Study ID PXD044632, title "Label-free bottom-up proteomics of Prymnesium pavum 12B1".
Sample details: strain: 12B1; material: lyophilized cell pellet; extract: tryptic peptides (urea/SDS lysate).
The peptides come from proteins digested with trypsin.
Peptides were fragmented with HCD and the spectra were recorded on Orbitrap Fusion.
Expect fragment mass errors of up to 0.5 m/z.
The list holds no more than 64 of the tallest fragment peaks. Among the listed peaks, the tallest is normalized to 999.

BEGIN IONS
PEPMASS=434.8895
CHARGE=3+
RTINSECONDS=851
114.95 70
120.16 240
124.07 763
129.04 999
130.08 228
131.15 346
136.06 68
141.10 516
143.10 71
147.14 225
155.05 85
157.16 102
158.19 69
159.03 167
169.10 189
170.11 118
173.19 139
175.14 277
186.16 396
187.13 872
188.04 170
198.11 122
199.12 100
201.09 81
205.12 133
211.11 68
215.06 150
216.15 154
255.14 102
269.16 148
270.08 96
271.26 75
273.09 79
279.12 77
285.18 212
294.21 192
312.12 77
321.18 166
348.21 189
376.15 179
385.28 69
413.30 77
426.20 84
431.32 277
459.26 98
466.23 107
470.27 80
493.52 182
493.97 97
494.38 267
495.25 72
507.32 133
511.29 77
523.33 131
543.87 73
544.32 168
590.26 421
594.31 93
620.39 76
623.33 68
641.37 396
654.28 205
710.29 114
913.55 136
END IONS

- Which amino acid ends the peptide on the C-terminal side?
  K, that is, lysine.

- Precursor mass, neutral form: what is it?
  (m/z − 1.00728) × 3 = 1301.647 Da.

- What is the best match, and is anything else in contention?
  GM[Oxidation]GQSGKPLHFK (almost certain, 99%)

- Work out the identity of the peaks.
  y1 +K	147.14
y2 +F	294.21
y3 +H	431.32
y3²⁺	216.15
y4 +L	544.32
y5 +P	641.37
y5²⁺	321.18
y6²⁺ +K	385.28
y8 +SG	913.55
y9³⁺ +Q	348.21
b2 +GM[Oxidation]	205.12
y1-H2O	129.04
y3-H2O	413.30
b2-H2O	187.13
b5-H2O	459.26
imm(F)	120.16

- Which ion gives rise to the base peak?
  m/z 129.04 is y1-H2O: the last residue (K), charge 1+ after loss of water.

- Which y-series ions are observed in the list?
  y1, y2, y3, y4, y5, y6, y8 and y9.

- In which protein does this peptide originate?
  Peptidyl-prolyl cis-trans isomerase (AB1Y20_022362, A0AB34JIL1), residues 45 to 56.

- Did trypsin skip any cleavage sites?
  Count: 0.